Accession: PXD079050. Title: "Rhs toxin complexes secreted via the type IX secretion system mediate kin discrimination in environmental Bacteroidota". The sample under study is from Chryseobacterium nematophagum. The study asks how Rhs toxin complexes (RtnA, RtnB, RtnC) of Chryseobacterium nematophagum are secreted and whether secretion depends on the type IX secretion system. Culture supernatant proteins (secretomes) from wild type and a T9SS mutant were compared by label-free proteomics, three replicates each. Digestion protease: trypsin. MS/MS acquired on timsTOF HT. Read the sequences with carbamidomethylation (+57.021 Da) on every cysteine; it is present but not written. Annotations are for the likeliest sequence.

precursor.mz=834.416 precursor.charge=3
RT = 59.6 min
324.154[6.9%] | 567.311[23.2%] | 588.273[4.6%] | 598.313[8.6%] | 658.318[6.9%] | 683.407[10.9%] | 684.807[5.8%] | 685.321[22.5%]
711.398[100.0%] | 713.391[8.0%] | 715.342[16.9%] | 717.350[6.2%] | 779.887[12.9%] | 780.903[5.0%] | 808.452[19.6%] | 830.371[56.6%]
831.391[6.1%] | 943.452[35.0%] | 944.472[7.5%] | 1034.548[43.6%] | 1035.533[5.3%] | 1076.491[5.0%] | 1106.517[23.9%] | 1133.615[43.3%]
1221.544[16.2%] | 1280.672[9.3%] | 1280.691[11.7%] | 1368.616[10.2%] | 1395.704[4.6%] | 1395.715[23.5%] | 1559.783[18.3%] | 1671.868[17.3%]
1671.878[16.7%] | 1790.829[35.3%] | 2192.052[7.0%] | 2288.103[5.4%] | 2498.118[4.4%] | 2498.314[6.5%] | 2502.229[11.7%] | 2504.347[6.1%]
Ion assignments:
658.318 y5
715.342 y6
830.371 y7
943.452 y8
1106.517 y9
1221.544 y10
1368.616 y11
684.807 y11^2
1790.829 y15
2288.103 y19
598.313 b5
711.398 b6
808.452 b7
1034.548 b9
1133.615 b10
567.311 b10^2
1280.691 b11
1395.704 b12
779.887 b13^2
1671.868 b14
2192.052 b19
683.407 a6
324.154 internal-PPE
685.321 internal-PPEVFD
Sequence: NVRPMLPPEVFDYLDGSNFYK
Certainty: almost certain
Other candidates: -
Modifications: none; Chemical formula: C116H169N27O33S; Intensity explained: 79%; Bonds covered: 13 of 20; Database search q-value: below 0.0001; Protein match: Probable nicotinate-nucleotide adenylyltransferase (nadD, A0A3M7TBE6); Protein positions: 173-193; Order taken from the database: N1-V2, R3-M5, P8-E9, S17-F19, Y20-K21